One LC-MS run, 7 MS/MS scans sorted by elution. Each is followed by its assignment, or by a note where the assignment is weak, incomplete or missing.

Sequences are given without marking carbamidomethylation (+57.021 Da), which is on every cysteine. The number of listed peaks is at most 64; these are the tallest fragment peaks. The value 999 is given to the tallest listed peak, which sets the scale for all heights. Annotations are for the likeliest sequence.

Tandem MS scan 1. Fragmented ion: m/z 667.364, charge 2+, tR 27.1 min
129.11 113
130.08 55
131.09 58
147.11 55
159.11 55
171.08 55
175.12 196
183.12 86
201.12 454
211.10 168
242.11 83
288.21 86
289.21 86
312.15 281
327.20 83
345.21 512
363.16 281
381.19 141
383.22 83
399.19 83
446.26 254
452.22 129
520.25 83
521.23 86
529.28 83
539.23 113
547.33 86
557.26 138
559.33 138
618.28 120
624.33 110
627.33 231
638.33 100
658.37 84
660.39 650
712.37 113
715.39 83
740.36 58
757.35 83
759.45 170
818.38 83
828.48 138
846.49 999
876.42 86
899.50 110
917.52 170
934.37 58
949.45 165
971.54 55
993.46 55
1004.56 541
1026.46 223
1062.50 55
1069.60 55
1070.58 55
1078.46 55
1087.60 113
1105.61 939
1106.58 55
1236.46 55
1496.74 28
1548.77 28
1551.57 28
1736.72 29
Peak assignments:
* 147.11 = y1
* 345.21 = y3
* 446.26 = y4
* 559.33 = y5
* 660.39 = y6
* 759.45 = y7
* 846.49 = y8
* 917.52 = y9
* 1004.56 = y10
* 1105.61 = y11
* 130.08 = y1-17
* 327.20 = y3-18
* 828.48 = y8-18
* 1087.60 = y11-18
* 211.10 = b2-18
* 312.15 = b3-18
* 399.19 = b4-18
* 557.26 = b6-18
* 201.12 = a2
* 658.37 = precursor-18^2
Best hit: EVTSASVTLTPTK, 0.99

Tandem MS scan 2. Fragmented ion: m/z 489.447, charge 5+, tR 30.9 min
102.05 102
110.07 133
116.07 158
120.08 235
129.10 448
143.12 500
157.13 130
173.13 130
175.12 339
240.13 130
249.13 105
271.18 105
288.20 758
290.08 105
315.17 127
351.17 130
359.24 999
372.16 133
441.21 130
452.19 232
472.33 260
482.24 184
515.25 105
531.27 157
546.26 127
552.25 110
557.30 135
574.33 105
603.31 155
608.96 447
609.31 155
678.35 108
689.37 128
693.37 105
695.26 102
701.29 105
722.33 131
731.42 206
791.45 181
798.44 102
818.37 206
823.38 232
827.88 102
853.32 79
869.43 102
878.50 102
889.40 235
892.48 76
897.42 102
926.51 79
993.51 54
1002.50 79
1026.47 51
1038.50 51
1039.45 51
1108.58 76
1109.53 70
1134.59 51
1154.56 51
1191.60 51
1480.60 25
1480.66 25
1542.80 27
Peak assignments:
* 175.12 = y1
* 288.20 = y2
* 359.24 = y3
* 472.33 = y4
* 557.30 = b5
* 818.37 = b7
* 889.40 = b8
* 1002.50 = b9
* 608.96 = b16^3
* 926.51 = y8-64
* 1109.53 = y9-18
* 143.12 = a2
* 452.19 = internal DAHQ
* 102.05 = Imm-E
* 110.07 = Imm-H
Best hit: GLEKECTALKDAHQQDM[Oxidation]IALR, 0.90

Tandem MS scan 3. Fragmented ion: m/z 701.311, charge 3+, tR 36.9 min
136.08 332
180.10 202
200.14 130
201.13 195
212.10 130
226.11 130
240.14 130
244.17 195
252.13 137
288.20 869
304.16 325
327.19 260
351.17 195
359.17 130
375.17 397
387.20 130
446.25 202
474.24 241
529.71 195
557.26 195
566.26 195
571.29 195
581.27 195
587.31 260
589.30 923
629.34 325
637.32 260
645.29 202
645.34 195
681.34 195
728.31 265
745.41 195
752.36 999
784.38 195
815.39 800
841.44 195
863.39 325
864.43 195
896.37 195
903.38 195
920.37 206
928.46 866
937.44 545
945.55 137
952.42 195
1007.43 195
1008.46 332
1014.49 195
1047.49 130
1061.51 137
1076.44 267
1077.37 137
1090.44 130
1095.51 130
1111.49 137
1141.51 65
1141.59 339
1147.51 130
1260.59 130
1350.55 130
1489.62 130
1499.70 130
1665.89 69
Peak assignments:
* 288.20 = y2
* 589.30 = y5
* 752.36 = y6
* 937.44 = y8
* 1008.46 = y9
* 1095.51 = y10
* 387.20 = b3
* 645.29 = b5
* 920.37 = b7
* 1007.43 = b8
* 1350.55 = b12
* 571.29 = y5-18
* 863.39 = y7-17
* 1076.44 = b9-18
Best hit: [Gln->pyro-Glu]-QKFEEM[Oxidation]QSSAGQYGEDLR, 0.99

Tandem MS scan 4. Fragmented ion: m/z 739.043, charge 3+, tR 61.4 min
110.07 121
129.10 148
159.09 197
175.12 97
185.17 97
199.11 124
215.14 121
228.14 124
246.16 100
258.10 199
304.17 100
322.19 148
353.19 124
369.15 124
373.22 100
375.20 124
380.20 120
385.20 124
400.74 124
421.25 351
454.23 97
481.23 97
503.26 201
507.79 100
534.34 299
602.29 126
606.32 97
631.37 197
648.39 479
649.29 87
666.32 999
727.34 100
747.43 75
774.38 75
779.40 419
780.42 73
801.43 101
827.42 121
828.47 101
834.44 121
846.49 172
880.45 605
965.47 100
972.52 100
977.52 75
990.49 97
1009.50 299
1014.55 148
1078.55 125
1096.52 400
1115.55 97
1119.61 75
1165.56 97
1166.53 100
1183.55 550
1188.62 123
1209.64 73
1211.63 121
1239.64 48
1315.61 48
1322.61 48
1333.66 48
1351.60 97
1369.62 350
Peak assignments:
* 175.12 = y1
* 246.16 = y2
* 375.20 = y3
* 503.26 = y4
* 666.32 = y5
* 779.40 = y6
* 880.45 = y7
* 1009.50 = y8
* 1096.52 = y9
* 1183.55 = y10
* 1369.62 = y11
* 322.19 = b3
* 421.25 = b4
* 534.34 = b5
* 648.39 = b6
* 373.22 = b7^2
* 846.49 = b8
* 1119.61 = b10
* 649.29 = y5-17
* 1165.56 = y10-18
* 1166.53 = y10-17
* 1351.60 = y11-18
* 727.34 = y12-17^2
* 304.17 = b3-18
* 631.37 = b6-17
* 828.47 = b8-18
* 1014.55 = b9-18
* 507.79 = b9-18^2
* 1188.62 = b11-18
* 199.11 = internal PT
* 215.14 = internal TL
* 228.14 = internal LN
* 110.07 = Imm-H
* 159.09 = Imm-W
Best hit: ALHVLNPTWSSETLYQEAR, 0.99

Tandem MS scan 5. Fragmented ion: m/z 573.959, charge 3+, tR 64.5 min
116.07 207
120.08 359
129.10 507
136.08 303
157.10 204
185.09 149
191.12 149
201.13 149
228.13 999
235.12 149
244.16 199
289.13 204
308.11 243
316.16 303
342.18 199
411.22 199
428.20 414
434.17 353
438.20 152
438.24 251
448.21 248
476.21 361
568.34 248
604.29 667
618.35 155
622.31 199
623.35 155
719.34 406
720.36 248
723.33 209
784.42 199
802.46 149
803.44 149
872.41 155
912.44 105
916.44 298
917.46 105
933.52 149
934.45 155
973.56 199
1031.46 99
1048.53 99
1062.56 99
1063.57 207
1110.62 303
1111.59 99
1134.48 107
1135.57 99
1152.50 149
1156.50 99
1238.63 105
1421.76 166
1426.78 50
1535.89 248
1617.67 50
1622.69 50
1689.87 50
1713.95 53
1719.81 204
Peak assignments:
* 244.16 = y2
* 622.31 = y5
* 719.34 = y6
* 934.45 = y8
* 1152.50 = y10
* 228.13 = b3
* 568.34 = b6
* 916.44 = y8-18
* 438.24 = b5-17
* 316.16 = internal PAF
* 120.08 = Imm-F
Best hit: AGVINLSMNTPAFCKP, 0.90

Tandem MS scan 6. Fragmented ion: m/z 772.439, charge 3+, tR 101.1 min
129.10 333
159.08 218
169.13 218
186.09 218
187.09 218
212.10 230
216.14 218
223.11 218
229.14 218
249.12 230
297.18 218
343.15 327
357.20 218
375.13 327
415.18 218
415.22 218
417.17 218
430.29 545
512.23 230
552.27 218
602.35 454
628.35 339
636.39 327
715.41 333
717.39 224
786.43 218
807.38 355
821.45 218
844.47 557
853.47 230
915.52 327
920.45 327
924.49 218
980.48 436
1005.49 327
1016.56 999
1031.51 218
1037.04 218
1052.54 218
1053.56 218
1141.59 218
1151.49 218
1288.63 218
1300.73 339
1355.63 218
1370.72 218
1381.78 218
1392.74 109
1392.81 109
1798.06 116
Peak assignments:
* 602.35 = y6
* 844.47 = y8
* 915.52 = y9
* 1016.56 = y10
* 717.39 = b7
Best hit: TTLSKGELKDLLTAELGDILGK, 0.60

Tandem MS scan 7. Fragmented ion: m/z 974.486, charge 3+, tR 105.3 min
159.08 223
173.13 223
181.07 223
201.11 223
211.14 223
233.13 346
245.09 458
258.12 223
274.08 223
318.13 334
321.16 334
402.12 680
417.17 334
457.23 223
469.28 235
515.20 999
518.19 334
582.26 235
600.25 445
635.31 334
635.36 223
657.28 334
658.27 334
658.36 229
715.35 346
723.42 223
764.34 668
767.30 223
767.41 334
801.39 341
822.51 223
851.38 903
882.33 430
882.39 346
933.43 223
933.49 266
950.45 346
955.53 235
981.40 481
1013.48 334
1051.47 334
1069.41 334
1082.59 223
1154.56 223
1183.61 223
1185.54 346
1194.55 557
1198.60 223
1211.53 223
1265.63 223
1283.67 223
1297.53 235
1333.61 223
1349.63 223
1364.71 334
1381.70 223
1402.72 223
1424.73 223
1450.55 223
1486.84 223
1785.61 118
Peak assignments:
* 635.31 = y6
* 764.34 = y7
* 851.38 = y8
* 950.45 = y9
* 1051.47 = y10
* 159.08 = b2
* 1198.60 = b12
* 933.43 = y9-17
Best hit: SAAPYPLTPNSVLIVTMDTVSETANDSK, 0.90

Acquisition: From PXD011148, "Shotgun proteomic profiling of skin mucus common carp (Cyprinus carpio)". The sample was obtained from Cyprinus carpio. The study examines how common carp skin mucus proteins change after exposure to the ciliate parasite Ichthyophthirius multifiliis. Fish were exposed by cohabitation with naturally infected gourami, and their skin mucus was sampled at 1 and 9 days post-exposure, alongside non-exposed controls (3 fish per group). Experimental condition: material: skin mucus; treatment: Ichthyophthirius multifiliis exposure by cohabitation; time: 1 day post-exposure; group: exposed 1 day. Proteolysis was carried out with trypsin. Acquisition instrument: TripleTOF 5600.